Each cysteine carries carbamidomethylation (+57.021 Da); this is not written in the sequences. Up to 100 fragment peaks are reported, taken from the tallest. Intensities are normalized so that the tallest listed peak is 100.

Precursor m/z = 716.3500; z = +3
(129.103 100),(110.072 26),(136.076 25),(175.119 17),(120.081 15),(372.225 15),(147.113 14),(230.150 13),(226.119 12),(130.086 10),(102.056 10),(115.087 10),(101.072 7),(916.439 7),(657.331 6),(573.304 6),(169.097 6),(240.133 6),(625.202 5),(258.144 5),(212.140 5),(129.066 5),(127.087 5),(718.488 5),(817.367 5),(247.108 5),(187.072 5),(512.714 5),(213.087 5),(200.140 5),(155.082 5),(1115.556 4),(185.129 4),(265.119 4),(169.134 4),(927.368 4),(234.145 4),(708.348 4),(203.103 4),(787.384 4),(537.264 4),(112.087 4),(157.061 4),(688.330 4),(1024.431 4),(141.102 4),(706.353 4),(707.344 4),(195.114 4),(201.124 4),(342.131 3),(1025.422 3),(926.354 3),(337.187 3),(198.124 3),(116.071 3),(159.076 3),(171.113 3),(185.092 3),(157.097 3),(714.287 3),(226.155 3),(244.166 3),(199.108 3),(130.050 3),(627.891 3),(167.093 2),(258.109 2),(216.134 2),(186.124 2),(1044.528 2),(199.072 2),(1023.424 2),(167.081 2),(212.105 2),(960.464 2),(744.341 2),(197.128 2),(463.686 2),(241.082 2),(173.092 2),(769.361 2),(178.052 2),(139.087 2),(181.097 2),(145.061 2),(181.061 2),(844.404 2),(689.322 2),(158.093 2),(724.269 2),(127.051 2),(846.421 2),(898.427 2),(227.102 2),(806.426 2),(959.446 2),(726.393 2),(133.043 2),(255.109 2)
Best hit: TKTEN[Deamidated]SGEALAKVEDSNPQK (85%); or other (15%)
Elemental formula: C88H147N25O37
Monoisotopic mass: 2146.0390 Da
Precursor error: -5.0 ppm
Explained intensity: 41%
Bond coverage: 10 of 19
Protein: Thymocyte nuclear protein 1 (THYN1, Q9P016)
Location: 23-42
Stretches of unproven order: T1-K2, T3-E4, N5-L10, S16-N17, P18-Q19
What each peak is: 101.07 -> imm(Q) | 102.06 -> imm(E) | 129.10 -> y1-H2O | 130.09 -> y1-NH3 | 147.11 -> y1 | 157.10 -> b3-H2O 2+ | 212.14 -> b2-H2O | 230.15 -> b2 | 258.14 -> y2-NH3 | 372.23 -> y3 | 573.30 -> y5 | 657.33 -> b13-NH3 2+ | 688.33 -> y6 | 706.35 -> y13-NH3 2+ | 817.37 -> y7 | 844.40 -> y16 2+ | 898.43 -> y8-H2O | 916.44 -> y8 | 959.45 -> y18 2+ | 1044.53 -> y9 | 1115.56 -> y10

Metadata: The sample was obtained from Homo sapiens. Conditions of this sample: material: peripheral blood mononuclear cells; treatment: untreated control; extract: nuclear proteins; method: Q Exactive LC-MS/MS. Protein cleavage by trypsin. The technique used to fragment the peptides was HCD.